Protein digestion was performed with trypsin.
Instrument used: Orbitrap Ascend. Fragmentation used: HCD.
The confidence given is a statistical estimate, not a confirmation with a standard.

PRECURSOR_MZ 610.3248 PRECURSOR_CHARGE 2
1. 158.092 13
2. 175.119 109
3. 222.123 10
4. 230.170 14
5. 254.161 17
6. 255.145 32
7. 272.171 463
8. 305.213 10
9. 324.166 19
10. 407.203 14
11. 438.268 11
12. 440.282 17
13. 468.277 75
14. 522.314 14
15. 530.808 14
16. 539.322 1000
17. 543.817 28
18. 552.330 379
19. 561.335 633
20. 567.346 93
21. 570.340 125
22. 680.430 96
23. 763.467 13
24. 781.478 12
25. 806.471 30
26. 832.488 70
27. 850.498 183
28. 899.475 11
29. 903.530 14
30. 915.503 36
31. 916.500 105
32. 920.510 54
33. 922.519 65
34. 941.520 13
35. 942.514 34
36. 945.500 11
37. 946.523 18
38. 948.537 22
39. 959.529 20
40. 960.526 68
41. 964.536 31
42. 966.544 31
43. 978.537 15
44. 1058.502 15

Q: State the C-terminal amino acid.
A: R, arginine.

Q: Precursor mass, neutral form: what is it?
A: It is 1218.635 Da, since (m/z − 1.00728) × 2 gives that value.

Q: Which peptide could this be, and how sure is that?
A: (+304.21)-YVLTS(+79.97)PR
Assignment confidence: 0.99

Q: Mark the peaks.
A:
- 158.092: y1-NH3
- 175.119: y1
- 254.161: y2-H2O
- 255.145: y2-NH3
- 272.171: y2
- 305.213: tag ion
- 440.282: a1
- 468.277: b1
- 561.335: parent-H3PO4++
- 567.346: b2
- 680.430: b3
- 763.467: b4-H2O
- 781.478: b4
- 850.498: b5-H3PO4

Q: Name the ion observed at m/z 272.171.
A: m/z 272.171 = y2; the last 2 residues (PR), charge 1+.

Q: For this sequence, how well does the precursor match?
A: m/z calculated: 610.3240. Resulting error: +1.3 ppm.

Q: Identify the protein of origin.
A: Coiled-coil domain-containing protein 177 (CCDC177, Q9NQR7), residues 89 to 95.